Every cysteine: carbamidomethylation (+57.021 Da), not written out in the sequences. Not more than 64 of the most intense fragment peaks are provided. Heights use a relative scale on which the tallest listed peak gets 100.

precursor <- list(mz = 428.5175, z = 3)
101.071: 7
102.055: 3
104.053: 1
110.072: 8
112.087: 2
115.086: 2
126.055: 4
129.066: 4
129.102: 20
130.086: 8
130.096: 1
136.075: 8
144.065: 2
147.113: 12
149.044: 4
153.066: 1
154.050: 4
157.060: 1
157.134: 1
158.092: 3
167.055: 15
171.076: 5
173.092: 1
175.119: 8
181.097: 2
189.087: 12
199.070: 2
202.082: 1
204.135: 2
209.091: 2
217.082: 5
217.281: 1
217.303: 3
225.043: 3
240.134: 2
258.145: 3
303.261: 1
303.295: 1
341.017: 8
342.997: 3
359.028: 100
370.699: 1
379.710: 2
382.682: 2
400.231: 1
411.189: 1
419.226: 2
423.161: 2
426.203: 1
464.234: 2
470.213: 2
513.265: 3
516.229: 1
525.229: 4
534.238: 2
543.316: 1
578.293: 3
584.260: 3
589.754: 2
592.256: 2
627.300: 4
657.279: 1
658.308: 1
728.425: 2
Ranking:
1) SEESSHYSTEK - 0.99
Molecular formula: C52H78N14O24; Theoretical neutral mass: 1282.5313 Da; Source protein: Double-stranded RNA-specific adenosine deaminase (ADAR, P55265); Position in protein: 581-591; Species: Homo sapiens
Matched peaks: E immonium at 102.055; H immonium at 110.072; y(1)-H2O at 129.102; y(1)-NH3 at 130.086; Y immonium at 136.075; y(1) at 147.113; a(2) at 189.087; b(2)-H2O at 199.070; b(2) at 217.082; y(2)-H2O at 258.145; y(6)++ at 382.682; y(7)++ at 426.203; y(4) at 464.234; y(9)-H2O++ at 525.229; y(9)++ at 534.238; y(10)-H2O++ at 589.754; y(5) at 627.300

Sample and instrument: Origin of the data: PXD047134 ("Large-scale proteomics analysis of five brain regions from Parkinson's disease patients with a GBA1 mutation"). Derived from Homo sapiens. The sample: material: brain tissue; clinical group: idiopathic Parkinson's disease. Enzyme: trypsin. Instrument used: Q Exactive HF. Fragmentation used: HCD.